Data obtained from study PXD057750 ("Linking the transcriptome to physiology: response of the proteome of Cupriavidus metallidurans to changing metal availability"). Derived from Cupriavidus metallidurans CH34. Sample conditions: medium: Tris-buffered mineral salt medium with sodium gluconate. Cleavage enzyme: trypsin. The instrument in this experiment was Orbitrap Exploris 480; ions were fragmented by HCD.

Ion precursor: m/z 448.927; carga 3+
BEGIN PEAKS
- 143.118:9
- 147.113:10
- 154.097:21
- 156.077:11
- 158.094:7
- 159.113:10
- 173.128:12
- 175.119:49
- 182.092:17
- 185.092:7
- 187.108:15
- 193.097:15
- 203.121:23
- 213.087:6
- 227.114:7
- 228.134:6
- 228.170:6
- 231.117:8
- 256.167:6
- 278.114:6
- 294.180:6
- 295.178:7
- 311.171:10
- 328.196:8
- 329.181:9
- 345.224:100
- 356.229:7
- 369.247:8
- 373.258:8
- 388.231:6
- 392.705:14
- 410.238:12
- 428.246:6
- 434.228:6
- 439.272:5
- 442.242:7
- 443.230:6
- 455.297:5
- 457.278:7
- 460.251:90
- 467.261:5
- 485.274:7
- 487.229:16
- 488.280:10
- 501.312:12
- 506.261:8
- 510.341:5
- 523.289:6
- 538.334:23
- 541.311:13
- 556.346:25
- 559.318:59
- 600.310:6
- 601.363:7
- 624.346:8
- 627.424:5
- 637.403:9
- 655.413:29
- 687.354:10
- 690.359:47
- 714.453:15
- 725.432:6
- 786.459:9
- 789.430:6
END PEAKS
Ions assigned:
ion	m/z
y1	175.119
y3	345.224
y4	460.251
y5	559.318
y6	690.359
y7	789.430
b2	228.170
b5	455.297
b6	556.346
b7	655.413
b8	786.459
y1-NH3	158.094
y3-NH3	328.196
y4-H2O	442.242
b6-H2O	538.334
b7-H2O	637.403
internal VM-CO	203.121
internal GGL	228.134
internal VM	231.117
internal GGLT	329.181
internal KGGL	356.229
Potential peptides:
- VKGGLTVMVN[+0.9840]GIR, probability 99%
Elemental formula: C58H105N17O17S
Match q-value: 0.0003
Source protein: 30S ribosomal protein S1 (rpsA, Q1LQG8)
Neutral mass: 1343.759 Da
Order not fixed by the main ion series: V1-K2, G3-L5, G11-I12